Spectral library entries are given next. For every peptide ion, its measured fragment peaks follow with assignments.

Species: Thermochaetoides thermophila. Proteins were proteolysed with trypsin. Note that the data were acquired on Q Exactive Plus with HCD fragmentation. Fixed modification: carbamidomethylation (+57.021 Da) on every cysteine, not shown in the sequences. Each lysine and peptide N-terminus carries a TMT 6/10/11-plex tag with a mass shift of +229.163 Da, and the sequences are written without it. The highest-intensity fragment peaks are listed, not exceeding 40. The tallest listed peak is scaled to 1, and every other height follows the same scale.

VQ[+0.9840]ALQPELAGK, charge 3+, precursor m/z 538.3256
<pre>
770.46(1.00) <b(5)>
433.30(0.74) <y(2)>
504.33(0.72) <y(3)>
529.32(0.70) <b(3)>
642.40(0.67) <b(4)>
598.33(0.63)
617.42(0.50) <y(4)>
515.81(0.48)
227.10(0.48) <PE internal>
299.06(0.44)
843.51(0.43) <y(6)>
301.06(0.38)
173.47(0.36)
644.34(0.35)
376.27(0.35) <y(1)>
716.42(0.28)
417.03(0.27)
199.11(0.26) <PE-CO internal>
830.42(0.24)
248.18(0.21)
230.17(0.20) <cleaved tag>
842.42(0.19)
602.35(0.19)
815.49(0.16)
996.56(0.16) <b(7)>
915.45(0.15)
340.19(0.15) <PEL internal>
400.23(0.15)
705.32(0.15)
120.08(0.15)
746.46(0.15) <y(5)>
569.35(0.14)
748.46(0.14)
422.26(0.14) <y(6)++>
171.09(0.14)
507.31(0.14)
343.25(0.13)
302.15(0.13)
167.06(0.12)
487.30(0.12)
</pre>
Probability: 95%

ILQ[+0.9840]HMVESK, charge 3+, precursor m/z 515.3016
<pre>
361.72(1.00) <b(4)++>
585.38(0.94) <b(3)>
592.35(0.71) <y(3)>
691.42(0.65) <y(4)>
110.07(0.50) <H immonium>
722.44(0.39) <b(4)>
463.31(0.39) <y(2)>
376.27(0.23) <y(1)>
822.46(0.20) <y(5)>
427.24(0.18) <b(5)++>
230.17(0.15) <cleaved tag>
617.42(0.14)
104.05(0.11) <M immonium>
447.31(0.10)
505.32(0.10)
347.73(0.10)
203.12(0.08)
456.34(0.08) <b(2)>
574.34(0.08) <y(3)-H2O>
136.08(0.07)
694.45(0.07) <a(4)>
343.25(0.07) <b(1)>
746.46(0.06)
557.38(0.06) <a(3)>
248.18(0.06)
476.78(0.05) <b(6)++>
525.80(0.05)
656.38(0.05)
413.25(0.05)
173.47(0.05)
853.48(0.04) <b(5)>
638.35(0.04)
365.24(0.04)
541.30(0.04) <b(7)++>
361.22(0.03)
597.32(0.03)
658.36(0.03)
462.78(0.03)
776.43(0.03)
171.11(0.03)
</pre>
Probability: 99%